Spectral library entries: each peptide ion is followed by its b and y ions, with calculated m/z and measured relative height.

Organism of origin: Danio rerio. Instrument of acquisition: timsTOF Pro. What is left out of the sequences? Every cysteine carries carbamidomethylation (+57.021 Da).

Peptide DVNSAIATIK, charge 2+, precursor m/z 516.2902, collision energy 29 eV
{215.103, 32} = b2
{260.197, 26} = y2
{329.146, 31} = b3
{361.245, 22} = y3
{416.178, 17} = b4
{432.282, 100} = y4
{487.215, 4} = b5
{545.366, 21} = y5
{616.403, 37} = y6
{703.435, 9} = y7
{817.478, 42} = y8

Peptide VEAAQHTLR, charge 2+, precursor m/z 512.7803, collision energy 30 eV
{229.118, 29} = b2
{288.203, 23} = y2
{300.155, 19} = b3
{371.193, 21} = b4
{389.251, 61} = y3
{499.251, 24} = b5
{526.310, 100} = y4
{636.310, 27} = b6
{654.368, 27} = y5
{725.405, 52} = y6
{737.358, 15} = b7
{796.442, 63} = y7
{925.485, 30} = y8

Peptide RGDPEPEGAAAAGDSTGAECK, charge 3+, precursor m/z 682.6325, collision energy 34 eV
{254.115, 13} = y4^2
{307.143, 24} = y2
{326.656, 16} = b6^2
{329.157, 24} = b3
{333.150, 20} = y6^2
{391.177, 6} = b7^2
{419.688, 44} = b8^2
{426.210, 24} = b4
{434.179, 16} = y8^2
{436.186, 26} = y3
{455.207, 34} = b9^2
{490.725, 20} = b10^2
{507.223, 14} = y4
{526.244, 27} = b11^2
{533.727, 18} = y11^2
{555.252, 100} = b5
{561.762, 9} = b12^2
{564.245, 36} = y5
{652.305, 5} = b6
{665.292, 10} = y6
{752.324, 33} = y7
{781.348, 5} = b7
{838.369, 44} = b8
{867.351, 8} = y8
{909.406, 9} = b9
{924.373, 4} = y9
{980.443, 16} = b10
{995.410, 4} = y10
{1051.480, 14} = b11
{1066.447, 4} = y11
{1122.517, 5} = b12
{1137.484, 14} = y12

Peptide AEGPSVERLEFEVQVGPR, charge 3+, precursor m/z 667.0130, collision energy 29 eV
{201.087, 13} = b2
{258.108, 21} = b3
{272.172, 3} = y2
{278.664, 29} = y5^2
{328.198, 27} = y6^2
{329.193, 55} = y3
{355.161, 14} = b4
{392.719, 17} = y7^2
{413.706, 3} = b8^2
{428.262, 37} = y4
{466.253, 19} = y8^2
{470.248, 10} = b9^2
{534.770, 25} = b10^2
{541.262, 24} = b6
{556.320, 20} = y5
{587.317, 19} = y10^2
{608.304, 16} = b11^2
{655.389, 25} = y6
{665.367, 20} = y11^2
{672.825, 18} = b12^2
{722.359, 15} = b13^2
{729.889, 17} = y12^2
{779.423, 21} = y13^2
{784.431, 20} = y7
{786.389, 3} = b14^2
{822.939, 22} = y14^2
{826.405, 9} = b8
{835.923, 10} = b15^2
{864.434, 8} = b16^2
{871.465, 32} = y15^2
{899.976, 100} = y16^2
{931.500, 21} = y8
{964.497, 10} = y17^2
{1060.542, 3} = y9

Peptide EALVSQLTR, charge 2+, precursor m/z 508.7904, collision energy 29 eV
{201.087, 3} = b2
{276.167, 3} = y2
{314.171, 8} = b3
{389.251, 7} = y3
{413.239, 2} = b4
{500.271, 3} = b5
{517.309, 12} = y4
{604.341, 100} = y5
{628.330, 2} = b6
{703.410, 52} = y6
{816.494, 6} = y7
{887.531, 5} = y8

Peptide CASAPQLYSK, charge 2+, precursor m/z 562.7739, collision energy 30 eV
{232.075, 26} = b2
{234.145, 12} = y2
{319.107, 17} = b3
{390.144, 22} = b4
{397.208, 26} = y3
{487.197, 7} = b5
{510.292, 16} = y4
{615.255, 17} = b6
{638.351, 18} = y5
{728.340, 2} = b7
{735.404, 100} = y6
{806.441, 26} = y7
{891.403, 6} = b8
{893.473, 31} = y8
{964.510, 13} = y9

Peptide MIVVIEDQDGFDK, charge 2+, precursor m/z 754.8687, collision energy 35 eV
{245.132, 80} = b2
{344.200, 68} = b3
{409.208, 100} = y3
{443.269, 72} = b4
{466.230, 88} = y4
{556.353, 76} = b5
{581.257, 78} = y5
{709.315, 58} = y6
{800.422, 24} = b7
{824.342, 50} = y7
{953.385, 80} = y8
{1066.469, 18} = y9
{1100.529, 22} = b10
{1165.537, 54} = y10
{1264.606, 74} = y11

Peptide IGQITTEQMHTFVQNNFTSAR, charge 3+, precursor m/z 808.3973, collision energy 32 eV
{299.171, 24} = b3
{412.255, 82} = b4
{434.236, 100} = y4
{469.228, 27} = y8^2
{513.303, 10} = b5
{581.304, 22} = y5
{592.296, 56} = y10^2
{620.803, 88} = b11^2
{642.820, 33} = y11^2
{694.337, 49} = b12^2
{695.347, 12} = y6
{711.350, 31} = y12^2
{743.872, 80} = b13^2
{807.901, 38} = b14^2
{809.390, 62} = y7
{840.899, 72} = y14^2
{871.452, 12} = b8
{905.420, 75} = y15^2
{921.944, 52} = b16^2
{937.449, 24} = y8
{955.944, 65} = y16^2
{995.478, 38} = b17^2
{1002.492, 10} = b9
{1006.468, 43} = y17^2
{1036.517, 10} = y9
{1063.010, 32} = y18^2
{1127.039, 25} = y19^2
{1155.550, 34} = y20^2
{1387.667, 42} = b12

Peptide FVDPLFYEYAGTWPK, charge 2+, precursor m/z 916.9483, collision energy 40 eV
{244.166, 45} = y2
{247.144, 28} = b2
{362.171, 37} = b3
{430.245, 4} = y3
{459.224, 39} = b4
{531.293, 7} = y4
{572.308, 52} = b5
{588.314, 31} = y5
{659.351, 38} = y6
{719.376, 9} = b6
{822.414, 20} = y7
{882.440, 24} = b7
{951.457, 36} = y8
{1011.482, 9} = b8
{1114.520, 100} = y9
{1174.546, 4} = b9
{1245.583, 30} = b10
{1261.589, 23} = y10
{1302.604, 9} = b11
{1374.673, 12} = y11
{1403.652, 12} = b12
{1471.726, 7} = y12
{1586.753, 12} = y13
{1589.731, 4} = b13

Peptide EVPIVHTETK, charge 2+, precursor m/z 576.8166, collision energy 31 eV
{229.118, 30} = b2
{248.160, 39} = y2
{326.171, 15} = b3
{377.203, 12} = y3
{439.255, 42} = b4
{478.251, 62} = y4
{538.324, 23} = b5
{615.310, 76} = y5
{714.378, 100} = y6
{827.462, 34} = y7
{905.473, 18} = b8
{924.515, 71} = y8